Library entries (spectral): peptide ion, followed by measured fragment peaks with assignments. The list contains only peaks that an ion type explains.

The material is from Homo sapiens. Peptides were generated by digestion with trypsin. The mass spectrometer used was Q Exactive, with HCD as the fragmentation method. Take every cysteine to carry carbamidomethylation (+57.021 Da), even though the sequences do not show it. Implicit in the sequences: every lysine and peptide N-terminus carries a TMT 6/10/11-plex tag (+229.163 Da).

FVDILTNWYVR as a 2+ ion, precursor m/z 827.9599
230.170:100 "intact tag"
591.334:84 "b3"
1064.589:46 "y8"
377.239:44 "b1"
175.119:40 "y1"
159.092:38 "imm(W)"
704.418:30 "b4"
349.244:27 "a1"
136.076:24 "imm(Y)"
1032.595:23 "b7"
817.503:21 "b5"
1279.688:19 "y10 M+1"
476.307:14 "b2"
1278.687:14 "y10"
1180.618:13 "y9 M+1"
1179.615:13 "y9"
951.502:12 "y7"
257.161:11 "y2-NH3"
918.553:10 "b6"
838.418:10 "y6"
448.313:9 "a2"
900.539:9 "b6-H2O"
120.081:8 "imm(F)"
420.224:8 "y3-NH3"
623.328:8 "y4"
402.177:8 "internal-TNW"
1014.586:8 "b7-H2O"
158.092:7 "y1-NH3"
Probability: 0.99

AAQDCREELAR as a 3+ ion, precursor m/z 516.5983
467.233:100 "y7 2+"
615.331:62 "b4"
175.119:45 "y1"
230.171:29 "intact tag"
617.326:21 "y5"
372.245:21 "b2"
595.278:21 "b8 2+"
500.304:16 "b3"
575.226:15 "internal-CREE"
158.093:14 "y1-NH3"
359.241:14 "y3"
301.208:14 "b1"
488.283:11 "y4"
229.130:9 "y2-NH3"
458.719:8 "y7-NH3 2+"
246.157:8 "y2"
273.213:7 "a1"
344.250:6 "a2"
599.315:6 "y5-H2O"
687.335:6 "b10 2+"
133.043:5 "imm(C(cam))"
651.822:5 "b9 2+"
Probability: 0.99

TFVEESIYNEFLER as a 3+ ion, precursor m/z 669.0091
577.355:100 "b3"
706.398:94 "b4"
970.464:91 "y7"
478.287:86 "b2"
904.462:80 "b6-H2O"
136.076:79 "imm(Y)"
835.441:73 "b5"
922.473:70 "b6"
807.395:57 "y6"
175.119:54 "y1"
564.315:46 "y4"
693.357:32 "y5"
331.218:29 "b1"
230.170:27 "intact tag"
549.361:25 "a3"
417.246:21 "y3"
278.113:20 "internal-YN"
120.081:17 "imm(F)"
391.161:17 "internal-NEF"
304.162:17 "y2"
894.479:16 "a6"
244.093:15 "internal-NE"
678.403:14 "a4"
953.437:14 "y7-NH3"
675.347:13 "y5-H2O"
407.157:13 "internal-YNE"
790.374:12 "y6-NH3"
287.135:12 "y2-NH3"
450.292:12 "a2"
1170.576:12 "y9"
1017.546:11 "b7-H2O"
400.219:10 "y3-NH3"
1083.548:9 "y8"
Probability: 0.99